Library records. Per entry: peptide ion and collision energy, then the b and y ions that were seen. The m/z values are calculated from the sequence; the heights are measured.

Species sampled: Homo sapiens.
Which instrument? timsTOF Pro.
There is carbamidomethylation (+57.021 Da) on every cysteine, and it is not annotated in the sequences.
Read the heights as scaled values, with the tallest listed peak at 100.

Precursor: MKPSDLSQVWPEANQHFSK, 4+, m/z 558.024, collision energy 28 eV
```
234.145 : 48% "y2"
381.213 : 81% "y3"
444.218 : 51% "b8(2+)"
480.730 : 71% "y8(2+)"
518.272 : 55% "y4"
529.257 : 100% "y9(2+)"
559.254 : 42% "b5"
622.296 : 74% "y10(2+)"
646.331 : 10% "y5"
672.339 : 49% "b6"
759.371 : 62% "b7"
760.374 : 56% "y6"
779.376 : 45% "y13(2+)"
792.380 : 32% "b14(2+)"
831.411 : 50% "y7"
856.409 : 39% "b15(2+)"
887.429 : 13% "b8"
960.453 : 42% "y8"
986.498 : 22% "b9"
1057.506 : 31% "y9"
```

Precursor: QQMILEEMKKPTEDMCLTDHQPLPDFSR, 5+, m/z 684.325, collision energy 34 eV
```
311.153 : 47% "y5(2+)"
388.165 : 37% "b3"
409.219 : 55% "y3"
480.251 : 60% "y8(2+)"
501.249 : 27% "b4"
524.246 : 40% "y4"
621.299 : 100% "y5"
713.360 : 44% "y12(2+)"
734.383 : 32% "y6"
743.376 : 44% "b6"
831.436 : 49% "y7"
959.495 : 46% "y8"
1079.980 : 55% "y18(2+)"
```

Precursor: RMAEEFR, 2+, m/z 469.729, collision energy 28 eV
```
322.187 : 70% "y2"
451.230 : 72% "y3"
488.229 : 100% "b4"
580.273 : 60% "y4"
617.271 : 97% "b5"
651.310 : 69% "y5"
764.340 : 75% "b6"
782.350 : 69% "y6"
```

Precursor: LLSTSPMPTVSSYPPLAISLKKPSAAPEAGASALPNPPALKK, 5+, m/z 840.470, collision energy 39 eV
```
314.207 : 38% "b3"
327.221 : 40% "y6(2+)"
388.292 : 53% "y3"
432.769 : 100% "y8(2+)"
459.329 : 49% "y4"
489.311 : 69% "y9(2+)"
502.287 : 72% "b5"
556.382 : 45% "y5"
568.345 : 7% "y11(2+)"
599.340 : 37% "b6"
632.375 : 59% "y13(2+)"
653.434 : 99% "y6"
730.380 : 48% "b7"
767.477 : 39% "y7"
780.941 : 66% "y16(2+)"
816.459 : 37% "y17(2+)"
827.433 : 45% "b8"
851.978 : 42% "y18(2+)"
864.530 : 62% "y8"
928.481 : 45% "b9"
944.020 : 55% "y20(2+)"
977.614 : 18% "y9"
1008.068 : 48% "y21(2+)"
1027.549 : 39% "b10"
1048.651 : 28% "y10"
1072.115 : 48% "y22(2+)"
1092.603 : 54% "b21(2+)"
1114.581 : 79% "b11"
1264.234 : 43% "y26(2+)"
```

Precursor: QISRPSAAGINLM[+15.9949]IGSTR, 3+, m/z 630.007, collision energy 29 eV
```
243.145 : 25% "b4(2+)"
276.167 : 35% "y2"
329.182 : 37% "b3"
363.199 : 65% "y3"
370.706 : 58% "b7(2+)"
397.215 : 42% "y7(2+)"
406.225 : 44% "b8(2+)"
420.220 : 100% "y4"
434.735 : 84% "b9(2+)"
454.237 : 63% "y8(2+)"
485.283 : 53% "b4"
491.277 : 41% "b10(2+)"
533.304 : 93% "y5"
539.290 : 78% "y10(2+)"
548.299 : 50% "b11(2+)"
604.841 : 67% "b12(2+)"
678.359 : 30% "b13(2+)"
680.340 : 40% "y6"
740.405 : 36% "b7"
793.424 : 40% "y7"
806.927 : 43% "b16(2+)"
811.442 : 31% "b8"
823.936 : 58% "y16(2+)"
868.464 : 28% "b9"
880.478 : 9% "y17(2+)"
907.467 : 64% "y8"
981.548 : 24% "b10"
1077.572 : 24% "y10"
1095.591 : 33% "b11"
1208.675 : 7% "b12"
```

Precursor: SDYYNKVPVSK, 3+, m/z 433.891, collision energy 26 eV
```
234.145 : 30% "y2"
333.213 : 63% "y3"
430.266 : 100% "y4"
529.334 : 24% "y5"
549.303 : 19% "y9(2+)"
606.817 : 21% "y10(2+)"
657.429 : 23% "y6"
771.472 : 33% "y7"
934.536 : 26% "y8"
```

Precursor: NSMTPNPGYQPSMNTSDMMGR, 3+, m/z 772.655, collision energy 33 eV
```
333.123 : 68% "b3"
434.170 : 100% "b4"
609.248 : 37% "y5"
613.752 : 91% "y11(2+)"
645.266 : 34% "b6"
677.781 : 58% "y12(2+)"
696.280 : 45% "y6"
742.319 : 47% "b7"
797.328 : 55% "y7"
799.340 : 44% "b8"
836.350 : 43% "y15(2+)"
911.371 : 44% "y8"
941.898 : 15% "y17(2+)"
992.422 : 51% "y18(2+)"
1042.411 : 15% "y9"
1101.458 : 43% "y20(2+)"
1226.496 : 61% "y11"
```